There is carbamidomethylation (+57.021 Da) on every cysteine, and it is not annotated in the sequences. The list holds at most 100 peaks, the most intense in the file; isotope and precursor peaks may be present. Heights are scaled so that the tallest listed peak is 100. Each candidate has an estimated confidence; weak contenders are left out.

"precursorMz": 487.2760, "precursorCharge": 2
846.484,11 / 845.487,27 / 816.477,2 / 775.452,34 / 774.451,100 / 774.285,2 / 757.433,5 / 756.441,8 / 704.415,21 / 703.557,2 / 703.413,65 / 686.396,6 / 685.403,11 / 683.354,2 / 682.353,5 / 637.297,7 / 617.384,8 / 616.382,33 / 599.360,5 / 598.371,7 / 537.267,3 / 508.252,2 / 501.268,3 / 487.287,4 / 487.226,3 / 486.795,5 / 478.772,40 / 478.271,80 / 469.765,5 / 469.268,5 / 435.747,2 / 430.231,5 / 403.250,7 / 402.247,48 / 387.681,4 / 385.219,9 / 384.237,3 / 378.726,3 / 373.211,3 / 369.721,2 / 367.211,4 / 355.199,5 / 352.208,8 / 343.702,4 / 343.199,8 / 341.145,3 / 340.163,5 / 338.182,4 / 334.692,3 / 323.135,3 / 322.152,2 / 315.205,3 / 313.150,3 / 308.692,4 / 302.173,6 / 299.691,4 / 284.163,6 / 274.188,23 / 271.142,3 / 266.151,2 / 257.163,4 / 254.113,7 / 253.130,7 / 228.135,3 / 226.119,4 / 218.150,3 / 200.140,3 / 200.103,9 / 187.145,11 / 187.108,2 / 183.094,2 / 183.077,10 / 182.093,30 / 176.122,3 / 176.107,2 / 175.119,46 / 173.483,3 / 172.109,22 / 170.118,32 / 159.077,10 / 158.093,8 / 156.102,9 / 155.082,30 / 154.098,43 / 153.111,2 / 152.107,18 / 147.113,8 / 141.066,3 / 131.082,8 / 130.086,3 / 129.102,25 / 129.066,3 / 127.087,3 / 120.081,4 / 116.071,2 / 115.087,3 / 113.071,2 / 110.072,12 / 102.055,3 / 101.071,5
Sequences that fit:
1. QAASK[hydroxyisobutyryl]QVR (confidence 0.90)
Mods: hydroxyisobutyrylation on K5
Formula: C40H72N14O14
Calculated mass: 972.5352 Da
Share of listed intensity explained: 72%
Bonds covered: 7 of 7
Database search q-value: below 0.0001
Protein match: Myosin-9 (Myh9, Q8VDD5)
Location: 1831-1838
Order taken from the database: none
Fragment assignments:
m/z 101.071: a1
m/z 131.082: int AS-CO
m/z 141.066: int AS-H2O
m/z 158.093: y1-NH3
m/z 159.077: int AS
m/z 172.109: a2
m/z 175.119: y1
m/z 176.122: y1 M+1
m/z 182.093: b2-H2O
m/z 183.077: b2-NH3
m/z 183.094: b2-H2O M+1
m/z 200.103: b2
m/z 200.140: int QV-CO
m/z 228.135: int QV
m/z 253.130: b3-H2O
m/z 254.113: b3-NH3
m/z 257.163: y2-NH3
m/z 271.142: b3
m/z 274.188: y2
m/z 284.163: int SK[hydroxyisobutyryl]-H2O
m/z 302.173: int SK[hydroxyisobutyryl]
m/z 308.692: y4++
m/z 340.163: b4-H2O
m/z 341.145: b4-NH3
m/z 343.199: y5-H2O++
m/z 343.702: y5-H2O++ M+1
m/z 352.208: y5++
m/z 355.199: int ASK[hydroxyisobutyryl]-H2O
m/z 373.211: int ASK[hydroxyisobutyryl]
m/z 378.726: y6-H2O++
m/z 384.237: y3-H2O
m/z 385.219: y3-NH3
m/z 402.247: y3
m/z 403.250: y3 M+1
m/z 430.231: int SK[hydroxyisobutyryl]Q
m/z 478.271: precursor-H2O++
m/z 478.772: precursor-H2O++ M+1
m/z 501.268: int ASK[hydroxyisobutyryl]Q
m/z 598.371: y4-H2O
m/z 599.360: y4-NH3
m/z 616.382: y4
m/z 617.384: y4 M+1
m/z 682.353: b6-H2O
m/z 683.354: b6-H2O M+1
m/z 685.403: y5-H2O
m/z 703.413: y5
m/z 704.415: y5 M+1
m/z 756.441: y6-H2O
m/z 757.433: y6-NH3
m/z 774.451: y6
m/z 775.452: y6 M+1
m/z 845.487: y7
m/z 846.484: y7 M+1

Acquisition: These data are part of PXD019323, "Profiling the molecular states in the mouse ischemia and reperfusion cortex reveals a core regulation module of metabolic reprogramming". The analysed material came from Mus musculus. The study examines how lactate accumulating during the ischemia stage of ischemic stroke affects brain injury through protein lysine lactylation. Label-free proteome and lactylproteome profiling compared mouse ischemic cortex from sham mice, mice after 6 h ischemia, and mice after 1.5 h ischemia plus 24 h reperfusion, with three replicates per group. The protease here was trypsin. The instrument in this experiment was Q Exactive Plus; ions were fragmented by HCD.